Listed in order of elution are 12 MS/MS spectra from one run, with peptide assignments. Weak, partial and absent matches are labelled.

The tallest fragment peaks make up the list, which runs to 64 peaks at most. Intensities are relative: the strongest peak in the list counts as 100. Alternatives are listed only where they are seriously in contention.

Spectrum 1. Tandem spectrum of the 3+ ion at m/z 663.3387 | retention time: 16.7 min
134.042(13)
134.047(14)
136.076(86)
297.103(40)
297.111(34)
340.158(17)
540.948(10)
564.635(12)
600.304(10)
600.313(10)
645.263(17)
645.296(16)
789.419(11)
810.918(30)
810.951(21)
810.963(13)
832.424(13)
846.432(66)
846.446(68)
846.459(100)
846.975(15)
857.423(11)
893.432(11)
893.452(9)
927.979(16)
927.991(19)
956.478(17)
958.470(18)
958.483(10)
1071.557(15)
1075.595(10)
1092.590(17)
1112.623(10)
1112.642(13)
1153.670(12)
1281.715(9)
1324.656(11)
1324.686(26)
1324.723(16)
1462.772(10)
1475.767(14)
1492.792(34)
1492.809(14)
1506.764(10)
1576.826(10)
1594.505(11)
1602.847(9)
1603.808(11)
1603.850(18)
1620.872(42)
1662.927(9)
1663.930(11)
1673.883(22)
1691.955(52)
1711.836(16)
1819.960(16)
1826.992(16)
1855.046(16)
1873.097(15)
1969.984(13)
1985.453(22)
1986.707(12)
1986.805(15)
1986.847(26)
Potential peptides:
1. NPQFIKATIVHQDQAYD (90%)
Chemical formula: C89H134N24O28
Monoisotopic mass: 1986.9799 Da
Fragment assignments:
134.05 y1+
136.08 imm(Y)
297.11 y2+
340.16 b3+
600.31 b5+
810.92 b14++
846.45 b15++
927.98 b16++
1112.64 b10+
1475.77 b13-NH3+
1492.79 b13+
1602.85 b14-H2O+
1603.81 b14-NH3+
1603.85 b14-H2O+ 13C
1620.87 b14+
1673.88 b15-H2O+

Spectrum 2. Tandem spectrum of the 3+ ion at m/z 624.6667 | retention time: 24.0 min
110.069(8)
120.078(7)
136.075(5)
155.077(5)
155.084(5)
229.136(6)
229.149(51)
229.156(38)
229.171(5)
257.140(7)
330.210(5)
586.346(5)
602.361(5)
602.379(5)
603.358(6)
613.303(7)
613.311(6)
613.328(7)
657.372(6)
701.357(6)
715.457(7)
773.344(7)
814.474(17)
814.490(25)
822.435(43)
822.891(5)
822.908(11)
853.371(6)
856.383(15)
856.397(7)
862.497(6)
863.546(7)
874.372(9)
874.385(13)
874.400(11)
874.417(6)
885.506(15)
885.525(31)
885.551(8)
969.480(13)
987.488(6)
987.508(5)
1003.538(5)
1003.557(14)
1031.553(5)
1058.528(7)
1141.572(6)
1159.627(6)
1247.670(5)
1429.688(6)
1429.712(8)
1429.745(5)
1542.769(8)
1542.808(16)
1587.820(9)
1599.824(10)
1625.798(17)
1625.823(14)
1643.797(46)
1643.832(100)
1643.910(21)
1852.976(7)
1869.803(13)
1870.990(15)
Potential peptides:
1. LSFHQGCTIASQRLTPL (99%)
Chemical formula: C82H134N24O24S
Monoisotopic mass: 1870.9724 Da
Fragment assignments:
110.07 imm(H)
120.08 imm(F)
229.16 y2+
330.21 y3+
613.31 b5+
773.34 b7+
814.47 y7+
822.44 b15++
856.38 b8-H2O+
874.39 b8+
885.51 y8+
969.48 b9-H2O+
987.49 b9+
1058.53 b10+
1429.71 b13+
1542.77 b14+
1625.82 b15-H2O+
1643.83 b15+

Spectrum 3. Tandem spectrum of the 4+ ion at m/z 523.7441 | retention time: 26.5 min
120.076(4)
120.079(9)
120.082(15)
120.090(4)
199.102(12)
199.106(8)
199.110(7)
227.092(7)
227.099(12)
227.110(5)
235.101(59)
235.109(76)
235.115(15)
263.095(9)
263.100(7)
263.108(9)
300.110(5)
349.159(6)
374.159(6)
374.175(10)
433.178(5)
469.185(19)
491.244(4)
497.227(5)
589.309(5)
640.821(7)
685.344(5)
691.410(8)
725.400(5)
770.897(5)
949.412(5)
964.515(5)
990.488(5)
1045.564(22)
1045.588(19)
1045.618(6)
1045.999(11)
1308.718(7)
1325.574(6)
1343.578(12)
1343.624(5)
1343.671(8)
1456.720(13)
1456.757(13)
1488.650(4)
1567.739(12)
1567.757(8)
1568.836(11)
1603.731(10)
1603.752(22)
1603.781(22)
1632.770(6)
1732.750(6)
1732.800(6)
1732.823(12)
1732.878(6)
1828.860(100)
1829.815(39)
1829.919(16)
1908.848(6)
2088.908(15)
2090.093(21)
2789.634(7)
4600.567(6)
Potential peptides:
1. DFPEFLTMM(+15.99)ARKMKDTD (45%)
2. DFPEFLTM(+15.99)MARKMKDTD (30%)
3. DFPEFLTMMARKM(+15.99)KDTD (15%)
Localization is not certain.
Fragment assignments (best match):
120.08 imm(F)
235.10 y2+
235.11 a2+
263.10 b2+
374.18 FPE internal
491.24 EFLT internal
964.52 y8+
1325.57 y11-H2O+
1343.62 y11+
1456.72 y12+
1603.75 y13+
1732.80 y14+
1829.82 y15+

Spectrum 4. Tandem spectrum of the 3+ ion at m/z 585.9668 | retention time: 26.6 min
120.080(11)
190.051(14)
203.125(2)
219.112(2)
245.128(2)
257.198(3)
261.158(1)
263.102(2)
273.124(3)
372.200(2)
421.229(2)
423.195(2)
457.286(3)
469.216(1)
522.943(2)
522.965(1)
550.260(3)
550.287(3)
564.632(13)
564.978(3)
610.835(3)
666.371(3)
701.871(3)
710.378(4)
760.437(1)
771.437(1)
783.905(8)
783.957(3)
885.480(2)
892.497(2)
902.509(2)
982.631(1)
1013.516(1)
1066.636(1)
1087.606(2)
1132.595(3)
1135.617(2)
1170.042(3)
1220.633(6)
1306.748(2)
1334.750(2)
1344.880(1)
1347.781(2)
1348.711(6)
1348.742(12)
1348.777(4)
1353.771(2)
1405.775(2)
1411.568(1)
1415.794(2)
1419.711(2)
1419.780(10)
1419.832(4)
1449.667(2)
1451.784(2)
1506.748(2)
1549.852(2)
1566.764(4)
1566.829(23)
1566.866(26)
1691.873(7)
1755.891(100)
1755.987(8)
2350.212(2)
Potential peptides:
1. (+42.01)-M(+15.99)FAKATRNFLREVD (90%)
Chemical formula: C77H122N22O23S
Monoisotopic mass: 1754.8774 Da
Fragment assignments:
120.08 imm(F)
190.05 b1+
273.12 b2-CH4SO+
372.20 TRN internal
457.29 KATR internal
522.94 y13+++
564.63 precursor-CH4SO+++
610.84 y10++
666.37 y11-NH3++
701.87 y12-NH3++
710.38 y12++
783.91 y13++
1132.60 y9-NH3+
1220.63 y10+
1348.74 y11+
1419.78 y12+
1506.75 b12-NH3+
1549.85 y13-NH3+
1566.83 y13+
1755.89 precursor+

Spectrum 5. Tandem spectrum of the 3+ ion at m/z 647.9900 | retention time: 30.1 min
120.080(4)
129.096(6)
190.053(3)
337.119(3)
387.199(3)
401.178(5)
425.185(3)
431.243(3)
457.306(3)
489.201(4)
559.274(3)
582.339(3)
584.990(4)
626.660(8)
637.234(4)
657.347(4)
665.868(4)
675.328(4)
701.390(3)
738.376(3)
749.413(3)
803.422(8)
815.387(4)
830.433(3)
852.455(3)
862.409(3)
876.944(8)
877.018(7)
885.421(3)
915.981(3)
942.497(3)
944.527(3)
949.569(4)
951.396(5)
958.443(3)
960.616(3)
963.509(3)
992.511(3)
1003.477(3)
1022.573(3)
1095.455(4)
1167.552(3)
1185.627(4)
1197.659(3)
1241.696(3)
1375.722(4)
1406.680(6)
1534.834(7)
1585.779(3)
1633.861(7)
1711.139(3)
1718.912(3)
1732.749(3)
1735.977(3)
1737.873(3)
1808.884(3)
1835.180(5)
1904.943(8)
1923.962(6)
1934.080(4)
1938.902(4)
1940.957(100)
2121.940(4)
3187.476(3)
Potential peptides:
1. (+42.01)-M(+15.99)FAKATRNFLREVDAD (90%)
Chemical formula: C84H132N24O27S
Monoisotopic mass: 1940.9414 Da
Fragment assignments:
120.08 imm(F)
190.05 b1+
337.12 b2+
401.18 y4-H2O+
626.66 precursor-CH4SO+++
803.42 y14++
876.94 y15++
1406.68 y12+
1534.83 y13+
1737.87 b14+
1808.88 b15+

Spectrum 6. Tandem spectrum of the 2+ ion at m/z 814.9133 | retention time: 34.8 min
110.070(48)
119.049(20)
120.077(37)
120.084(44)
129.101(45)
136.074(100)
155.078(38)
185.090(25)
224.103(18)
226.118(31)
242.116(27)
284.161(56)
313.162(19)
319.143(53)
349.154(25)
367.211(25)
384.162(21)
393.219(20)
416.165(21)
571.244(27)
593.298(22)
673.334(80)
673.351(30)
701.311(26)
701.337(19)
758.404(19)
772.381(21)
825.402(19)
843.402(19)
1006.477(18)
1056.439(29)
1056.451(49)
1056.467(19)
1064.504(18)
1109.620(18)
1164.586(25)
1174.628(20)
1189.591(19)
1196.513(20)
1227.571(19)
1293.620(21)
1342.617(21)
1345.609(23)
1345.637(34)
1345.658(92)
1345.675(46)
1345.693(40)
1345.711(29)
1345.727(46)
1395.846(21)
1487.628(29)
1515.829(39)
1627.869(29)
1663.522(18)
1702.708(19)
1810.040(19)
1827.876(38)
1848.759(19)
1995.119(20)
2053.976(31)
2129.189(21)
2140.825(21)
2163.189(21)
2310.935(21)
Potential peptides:
1. SPVPGSACTALAAALHY (90%)
Chemical formula: C72H113N19O22S
Monoisotopic mass: 1627.8028 Da
Fragment assignments:
110.07 imm(H)
136.07 imm(Y)
185.09 b2+
224.10 PGS-H2O internal
242.12 PGS internal
284.16 b3+
319.14 y2+
393.22 AALH internal
416.17 PGSAC internal
673.33 y14++
758.40 y7+
1345.66 y14+

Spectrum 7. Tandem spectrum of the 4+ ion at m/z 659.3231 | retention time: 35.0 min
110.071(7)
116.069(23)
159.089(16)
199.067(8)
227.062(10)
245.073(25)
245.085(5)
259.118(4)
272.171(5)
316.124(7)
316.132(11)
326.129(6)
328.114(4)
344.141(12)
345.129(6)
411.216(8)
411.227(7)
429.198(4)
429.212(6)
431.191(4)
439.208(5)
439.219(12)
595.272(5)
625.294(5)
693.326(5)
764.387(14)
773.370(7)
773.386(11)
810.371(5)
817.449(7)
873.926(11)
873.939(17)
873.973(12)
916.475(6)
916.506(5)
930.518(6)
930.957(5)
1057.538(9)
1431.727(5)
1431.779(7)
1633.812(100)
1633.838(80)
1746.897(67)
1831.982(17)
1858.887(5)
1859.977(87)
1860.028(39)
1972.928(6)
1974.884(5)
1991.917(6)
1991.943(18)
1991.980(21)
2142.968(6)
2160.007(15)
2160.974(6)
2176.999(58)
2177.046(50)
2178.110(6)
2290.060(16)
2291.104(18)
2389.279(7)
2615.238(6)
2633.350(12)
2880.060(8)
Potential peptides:
1. EDVIWELLNHAQEHFGKDKPDN (90%)
Chemical formula: C117H172N32O38
Monoisotopic mass: 2633.2510 Da
Fragment assignments:
110.07 imm(H)
159.09 imm(W)
227.06 b2-H2O+
245.07 b2+
326.13 b3-H2O+
328.11 y3-NH3+
344.14 b3+
345.13 y3+
429.21 IWE internal
439.22 b4-H2O+
625.29 b10++
693.33 y12++
764.39 y19+++
773.39 y7+
810.37 y14-NH3++
1057.54 y9+
1431.73 b12-NH3+
1974.88 y17-NH3+
1991.94 y17+
2160.01 y18-H2O+
2160.97 y18-NH3+
2178.11 y18+
2290.06 b19+
2291.10 y19+

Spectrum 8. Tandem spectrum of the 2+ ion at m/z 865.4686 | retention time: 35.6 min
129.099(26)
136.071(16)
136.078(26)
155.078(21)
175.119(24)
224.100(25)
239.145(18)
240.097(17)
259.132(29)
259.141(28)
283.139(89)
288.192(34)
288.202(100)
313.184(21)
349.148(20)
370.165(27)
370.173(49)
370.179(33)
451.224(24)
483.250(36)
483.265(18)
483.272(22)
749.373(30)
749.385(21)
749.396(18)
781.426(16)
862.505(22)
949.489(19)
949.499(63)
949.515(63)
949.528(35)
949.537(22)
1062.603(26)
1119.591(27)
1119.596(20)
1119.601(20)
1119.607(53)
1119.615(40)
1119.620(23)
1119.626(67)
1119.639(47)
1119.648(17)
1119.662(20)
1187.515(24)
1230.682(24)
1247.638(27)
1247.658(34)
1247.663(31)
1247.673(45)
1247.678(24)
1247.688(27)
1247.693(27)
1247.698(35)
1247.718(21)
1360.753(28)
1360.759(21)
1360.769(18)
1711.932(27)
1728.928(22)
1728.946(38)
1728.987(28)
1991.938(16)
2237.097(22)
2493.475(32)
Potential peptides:
1. SPGQLQGLSIFAQDLR (99%)
Chemical formula: C76H124N22O24
Monoisotopic mass: 1728.9159 Da
Fragment assignments:
175.12 y1+
224.10 b3-H2O+
283.14 PGQ internal
288.20 y2+
370.17 b4+
483.25 b5+
749.40 y6+
781.43 b8+
949.52 y8+
1062.60 y9+
1119.62 y10+
1247.67 y11+
1360.76 y12+

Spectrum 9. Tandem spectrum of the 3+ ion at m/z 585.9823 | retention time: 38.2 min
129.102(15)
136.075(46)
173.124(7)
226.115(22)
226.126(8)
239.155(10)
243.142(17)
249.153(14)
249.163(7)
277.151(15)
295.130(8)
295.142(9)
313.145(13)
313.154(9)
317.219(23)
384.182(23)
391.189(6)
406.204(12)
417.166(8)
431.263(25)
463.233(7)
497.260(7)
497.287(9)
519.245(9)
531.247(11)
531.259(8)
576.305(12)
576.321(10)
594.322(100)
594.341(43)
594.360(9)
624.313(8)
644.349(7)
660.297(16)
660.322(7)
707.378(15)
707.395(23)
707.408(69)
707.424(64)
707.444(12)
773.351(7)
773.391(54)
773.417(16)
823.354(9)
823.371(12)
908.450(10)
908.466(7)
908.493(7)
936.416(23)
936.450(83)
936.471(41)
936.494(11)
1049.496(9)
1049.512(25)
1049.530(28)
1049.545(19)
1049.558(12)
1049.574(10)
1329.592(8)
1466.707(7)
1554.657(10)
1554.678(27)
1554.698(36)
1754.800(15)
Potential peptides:
1. LPSQAFEYILYNKGI (99%)
Chemical formula: C84H126N18O23
Monoisotopic mass: 1754.9243 Da
Fragment assignments:
136.08 imm(Y)
295.14 PSQ-H2O internal
313.15 PSQ internal
317.22 y3+
384.18 PSQA internal
406.20 EYI internal
431.26 y4+
463.23 YNKG internal
531.26 PSQAF internal
594.32 y5+
644.35 b6+
660.30 PSQAFE internal
707.41 y6+
773.39 b7+
908.45 a8+
936.45 b8+
1049.53 b9+

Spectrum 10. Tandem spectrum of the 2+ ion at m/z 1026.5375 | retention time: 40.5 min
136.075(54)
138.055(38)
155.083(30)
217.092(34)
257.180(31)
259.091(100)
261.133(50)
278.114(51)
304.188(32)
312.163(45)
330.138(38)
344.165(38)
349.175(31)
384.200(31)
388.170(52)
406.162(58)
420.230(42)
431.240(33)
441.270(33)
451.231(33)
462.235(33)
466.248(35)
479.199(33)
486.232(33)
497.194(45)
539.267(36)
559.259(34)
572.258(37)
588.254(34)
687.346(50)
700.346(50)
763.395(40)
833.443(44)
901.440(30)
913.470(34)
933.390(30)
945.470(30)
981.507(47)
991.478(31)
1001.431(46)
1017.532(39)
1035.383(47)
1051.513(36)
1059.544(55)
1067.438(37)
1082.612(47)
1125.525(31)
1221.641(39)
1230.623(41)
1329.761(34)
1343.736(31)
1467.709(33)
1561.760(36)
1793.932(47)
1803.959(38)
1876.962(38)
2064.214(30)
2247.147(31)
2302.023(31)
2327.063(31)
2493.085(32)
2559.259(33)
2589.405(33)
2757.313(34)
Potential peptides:
1. EEFLSKVSILESLDKWE (90%)
Chemical formula: C94H146N20O31
Monoisotopic mass: 2051.0463 Da
Fragment assignments:
259.09 b2+
406.16 b3+
462.24 y3+
559.26 y4-H2O+
833.44 b7+
1017.53 precursor-H2O++

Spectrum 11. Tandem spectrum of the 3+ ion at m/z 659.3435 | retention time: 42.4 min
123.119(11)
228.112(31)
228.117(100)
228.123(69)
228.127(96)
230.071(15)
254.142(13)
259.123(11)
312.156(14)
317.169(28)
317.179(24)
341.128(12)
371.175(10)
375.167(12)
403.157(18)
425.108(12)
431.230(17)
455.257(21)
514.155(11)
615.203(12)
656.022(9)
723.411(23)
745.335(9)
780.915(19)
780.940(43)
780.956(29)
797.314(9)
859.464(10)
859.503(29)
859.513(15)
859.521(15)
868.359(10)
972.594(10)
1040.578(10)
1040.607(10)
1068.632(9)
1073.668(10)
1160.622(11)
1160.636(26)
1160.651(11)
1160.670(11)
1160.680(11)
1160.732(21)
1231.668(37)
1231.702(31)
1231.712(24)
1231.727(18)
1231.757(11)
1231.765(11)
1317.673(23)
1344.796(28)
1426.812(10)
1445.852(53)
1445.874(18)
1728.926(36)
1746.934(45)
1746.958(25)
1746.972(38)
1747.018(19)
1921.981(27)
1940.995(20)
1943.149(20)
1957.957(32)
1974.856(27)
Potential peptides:
1. DNWDTLASTLSKVREQL (99%)
Chemical formula: C85H138N24O30
Monoisotopic mass: 1975.0011 Da
Fragment assignments:
230.07 b2+
514.16 b4-NH3+
615.20 b5-NH3+
723.41 y13++
745.34 b6+
780.94 y14++
859.50 y7+
972.59 y8+
1073.67 y9+
1160.67 y10+
1231.70 y11+
1344.80 y12+
1445.85 y13+
1728.93 y15-H2O+
1746.93 y15+

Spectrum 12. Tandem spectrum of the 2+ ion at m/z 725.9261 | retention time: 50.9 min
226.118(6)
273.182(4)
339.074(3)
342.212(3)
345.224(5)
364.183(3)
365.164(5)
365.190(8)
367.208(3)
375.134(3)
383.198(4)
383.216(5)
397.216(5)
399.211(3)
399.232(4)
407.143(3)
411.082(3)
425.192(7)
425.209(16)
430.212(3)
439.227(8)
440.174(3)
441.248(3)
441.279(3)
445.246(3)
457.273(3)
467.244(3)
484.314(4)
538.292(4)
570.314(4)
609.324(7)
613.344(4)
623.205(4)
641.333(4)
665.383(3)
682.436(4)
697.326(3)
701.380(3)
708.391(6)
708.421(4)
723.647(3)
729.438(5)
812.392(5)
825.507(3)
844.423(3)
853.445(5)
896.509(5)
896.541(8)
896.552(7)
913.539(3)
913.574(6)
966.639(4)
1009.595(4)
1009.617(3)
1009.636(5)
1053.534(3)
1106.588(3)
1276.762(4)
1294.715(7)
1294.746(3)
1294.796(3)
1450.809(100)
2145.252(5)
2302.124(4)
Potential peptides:
1. (-17.03)-QAELLAVIERLGR (99%)
Chemical formula: C64H111N19O19
Monoisotopic mass: 1449.8304 Da
Fragment assignments:
345.22 y3+
425.21 b4+
457.27 y8++
484.31 y4-NH3+
538.29 b5+
609.32 b6+
613.34 y5-NH3+
708.39 b7+
825.51 y7-NH3+
896.54 y8-NH3+
913.57 y8+
1009.62 y9-NH3+
1106.59 b10+
1276.76 b12+

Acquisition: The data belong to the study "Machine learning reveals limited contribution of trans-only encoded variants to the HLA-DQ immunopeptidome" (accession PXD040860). In terms of species, the sample is from Homo sapiens. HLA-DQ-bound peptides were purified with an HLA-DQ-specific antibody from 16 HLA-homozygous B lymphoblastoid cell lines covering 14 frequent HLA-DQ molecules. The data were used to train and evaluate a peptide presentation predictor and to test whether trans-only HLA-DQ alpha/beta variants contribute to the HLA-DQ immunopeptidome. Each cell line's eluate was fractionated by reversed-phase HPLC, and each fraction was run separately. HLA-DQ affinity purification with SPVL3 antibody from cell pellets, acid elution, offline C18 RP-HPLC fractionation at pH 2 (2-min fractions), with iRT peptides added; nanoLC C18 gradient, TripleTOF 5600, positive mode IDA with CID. Recorded for this sample: run type: fraction series; strain: IHW09013; material: HLA-homozygous B lymphoblastoid cells; medium: RPMI with 15% fetal bovine serum and sodium pyruvate; extract: HLA-DQ-bound peptides (SPVL3 antibody affinity eluate); fraction: RP-HPLC fraction 26. No enzymatic digestion preceded the measurement of these peptides. MS used: TripleTOF 5600.